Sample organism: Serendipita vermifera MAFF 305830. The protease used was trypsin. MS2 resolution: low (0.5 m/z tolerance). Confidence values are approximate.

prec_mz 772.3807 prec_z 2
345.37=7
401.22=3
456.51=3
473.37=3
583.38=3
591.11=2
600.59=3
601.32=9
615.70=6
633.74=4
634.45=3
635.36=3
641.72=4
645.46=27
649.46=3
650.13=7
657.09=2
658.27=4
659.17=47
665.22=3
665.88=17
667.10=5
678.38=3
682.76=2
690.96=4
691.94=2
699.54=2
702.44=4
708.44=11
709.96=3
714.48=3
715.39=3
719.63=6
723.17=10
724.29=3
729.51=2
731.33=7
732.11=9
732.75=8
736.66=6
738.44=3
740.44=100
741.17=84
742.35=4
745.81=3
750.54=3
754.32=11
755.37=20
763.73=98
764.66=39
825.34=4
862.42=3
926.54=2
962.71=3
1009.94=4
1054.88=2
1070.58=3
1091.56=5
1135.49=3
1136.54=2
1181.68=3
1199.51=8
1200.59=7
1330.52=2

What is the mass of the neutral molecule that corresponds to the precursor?
1542.747 Da, found by subtracting 1.00728 from the m/z and multiplying the difference by 2.

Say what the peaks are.
345.37 (y3), 473.37 (y4), 583.38 (y5-18), 601.32 (y5), 665.22 (b6-17), 665.88 (y11^2), 723.17 (y12^2), 763.73 (p-18^2), 862.42 (y7), 1199.51 (b10), 1200.59 (b10 13C), 1330.52 (y11)

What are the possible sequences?
VNTGYM[+15.9949]FNKQPTK
P(correct): 0.99